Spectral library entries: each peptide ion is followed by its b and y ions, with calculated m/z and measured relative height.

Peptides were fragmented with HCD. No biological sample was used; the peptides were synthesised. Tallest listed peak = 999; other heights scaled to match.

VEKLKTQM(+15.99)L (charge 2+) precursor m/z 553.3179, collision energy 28
* [132.102, 20] <y1>
* [229.118, 476] <b2>
* [279.137, 281] <y2>
* [357.213, 120] <b3>
* [407.196, 50] <y3>
* [414.253, 17] <b7++>
* [439.262, 999] <y7++>
* [470.297, 271] <b4>
* [487.771, 210] <b8++>
* [503.784, 477] <y8++>
* [508.244, 144] <y4>
* [598.392, 87] <b5>
* [636.339, 420] <y5>
* [699.440, 49] <b6>
* [749.423, 700] <y6>
* [827.499, 118] <b7>
* [877.518, 825] <y7>
* [1006.560, 140] <y8>

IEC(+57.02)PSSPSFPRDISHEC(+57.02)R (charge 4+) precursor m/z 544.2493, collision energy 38
* [175.119, 369] <y1>
* [201.089, 18] <y4+++>
* [230.099, 24] <y5+++>
* [243.134, 363] <b2>
* [301.129, 31] <y4++>
* [335.150, 423] <y2>
* [401.187, 24] <y6++>
* [403.165, 81] <b3>
* [464.192, 83] <y3>
* [500.905, 215] <y12+++>
* [585.278, 240] <y9++>
* [601.251, 71] <y4>
* [658.812, 120] <y10++>
* [688.283, 81] <y5>
* [702.328, 386] <y11++>
* [750.854, 999] <y12++>
* [794.370, 464] <y13++>
* [801.367, 140] <y6>
* [837.886, 863] <y14++>
* [886.413, 334] <y15++>
* [916.394, 33] <y7>

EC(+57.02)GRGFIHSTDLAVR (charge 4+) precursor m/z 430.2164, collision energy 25
* [173.116, 100] <y3++>
* [175.119, 170] <y1>
* [274.187, 690] <y2>
* [345.224, 999] <y3>
* [449.741, 26] <y8++>
* [457.921, 41] <y12+++>
* [458.309, 118] <y4>
* [476.928, 241] <y13+++>
* [479.222, 42] <b8++>
* [530.272, 187] <y14+++>
* [573.336, 49] <y5>
* [630.775, 134] <b11++>
* [674.383, 138] <y6>
* [761.415, 42] <y7>

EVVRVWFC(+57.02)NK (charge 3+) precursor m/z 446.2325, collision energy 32
* [147.113, 224] <y1>
* [229.118, 36] <b2>
* [261.156, 636] <y2>
* [284.631, 61] <y4++>
* [377.671, 5] <y5++>
* [421.186, 751] <y3>
* [458.756, 6] <b7++>
* [484.288, 24] <b4>
* [505.255, 669] <y7++>
* [554.790, 697] <y8++>
* [568.255, 999] <y4>
* [583.356, 26] <b5>
* [604.324, 99] <y9++>
* [754.334, 149] <y5>
* [769.436, 30] <b6>
* [853.403, 38] <y6>
* [916.504, 7] <b7>

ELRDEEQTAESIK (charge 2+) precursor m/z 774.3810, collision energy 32
* [147.113, 999] <y1>
* [243.134, 26] <b2>
* [260.197, 422] <y2>
* [347.229, 684] <y3>
* [399.235, 101] <b3>
* [450.707, 45] <b7++>
* [476.271, 267] <y4>
* [501.230, 312] <b8++>
* [514.262, 216] <b4>
* [536.749, 194] <b9++>
* [547.309, 186] <y5>
* [601.270, 179] <b10++>
* [643.305, 159] <b5>
* [644.786, 106] <b11++>
* [648.356, 151] <y6>
* [709.860, 773] <y12++>
* [772.347, 400] <b6>
* [776.415, 95] <y7>
* [900.406, 508] <b7>
* [905.457, 101] <y8>
* [1001.453, 421] <b8>
* [1034.500, 75] <y9>
* [1072.491, 510] <b9>
* [1149.527, 109] <y10>
* [1201.533, 798] <b10>
* [1288.565, 791] <b11>
* [1401.649, 305] <b12>

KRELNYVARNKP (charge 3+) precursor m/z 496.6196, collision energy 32
* [116.071, 559] <y1>
* [244.166, 27] <y2>
* [293.177, 21] <y5++>
* [321.190, 26] <b5++>
* [402.722, 115] <b6++>
* [424.243, 36] <y7++>
* [452.256, 53] <b7++>
* [487.775, 30] <b8++>
* [585.347, 285] <y5>
* [622.847, 61] <b10++>
* [641.373, 48] <b5>
* [684.415, 94] <y6>
* [686.894, 999] <b11++>
* [804.436, 56] <b6>
* [847.478, 30] <y7>

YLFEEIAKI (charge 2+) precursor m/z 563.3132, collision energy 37
* [132.102, 95] <y1>
* [260.197, 999] <y2>
* [277.155, 835] <b2>
* [331.234, 728] <y3>
* [444.318, 260] <y4>
* [553.266, 61] <b4>
* [573.361, 261] <y5>
* [702.403, 317] <y6>
* [849.472, 733] <y7>
* [962.556, 140] <y8>

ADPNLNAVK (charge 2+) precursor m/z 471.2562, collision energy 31
* [147.113, 159] <y1>
* [187.071, 172] <b2>
* [246.181, 50] <y2>
* [317.218, 42] <y3>
* [329.698, 3] <y6++>
* [378.224, 999] <y7++>
* [431.261, 108] <y4>
* [435.738, 13] <y8++>
* [544.345, 204] <y5>
* [658.388, 399] <y6>
* [755.441, 451] <y7>
* [870.468, 12] <y8>

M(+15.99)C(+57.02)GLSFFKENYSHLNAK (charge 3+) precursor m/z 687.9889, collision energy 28
* [147.113, 150] <y1>
* [218.150, 41] <y2>
* [308.073, 298] <b2>
* [332.193, 128] <y3>
* [365.095, 180] <b3>
* [416.719, 38] <y7++>
* [445.277, 42] <y4>
* [478.179, 110] <b4>
* [538.262, 34] <y9++>
* [582.336, 40] <y5>
* [602.309, 116] <y10++>
* [669.368, 130] <y6>
* [675.844, 223] <y11++>
* [749.378, 132] <y12++>
* [792.894, 561] <y13++>
* [832.431, 97] <y7>
* [849.436, 227] <y14++>
* [877.947, 999] <y15++>
* [922.908, 45] <b15++>
* [946.474, 122] <y8>
* [957.962, 167] <y16++>
* [1075.517, 156] <y9>

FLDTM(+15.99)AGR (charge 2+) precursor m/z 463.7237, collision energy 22
* [175.119, 4] <y1>
* [232.140, 17] <y2>
* [261.160, 283] <b2>
* [276.134, 6] <y5++>
* [303.178, 38] <y3>
* [333.647, 16] <y6++>
* [376.187, 66] <b3>
* [390.189, 56] <y7++>
* [450.213, 45] <y4>
* [477.234, 15] <b4>
* [551.261, 134] <y5>
* [624.270, 10] <b5>
* [666.288, 999] <y6>
* [695.307, 5] <b6>
* [779.372, 124] <y7>

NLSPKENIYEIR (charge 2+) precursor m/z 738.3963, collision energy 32
* [175.119, 124] <y1>
* [228.134, 585] <b2>
* [288.203, 341] <y2>
* [315.166, 161] <b3>
* [412.219, 8] <b4>
* [417.246, 50] <y3>
* [532.790, 203] <y8++>
* [580.309, 161] <y4>
* [581.317, 680] <y9++>
* [624.833, 468] <y10++>
* [651.340, 22] <b11++>
* [669.357, 42] <b6>
* [681.375, 35] <y11++>
* [693.393, 76] <y5>
* [783.400, 9] <b7>
* [807.436, 273] <y6>
* [896.484, 15] <b8>
* [936.479, 438] <y7>
* [1064.573, 155] <y8>
* [1161.626, 999] <y9>
* [1188.589, 22] <b10>
* [1248.658, 332] <y10>
* [1361.742, 7] <y11>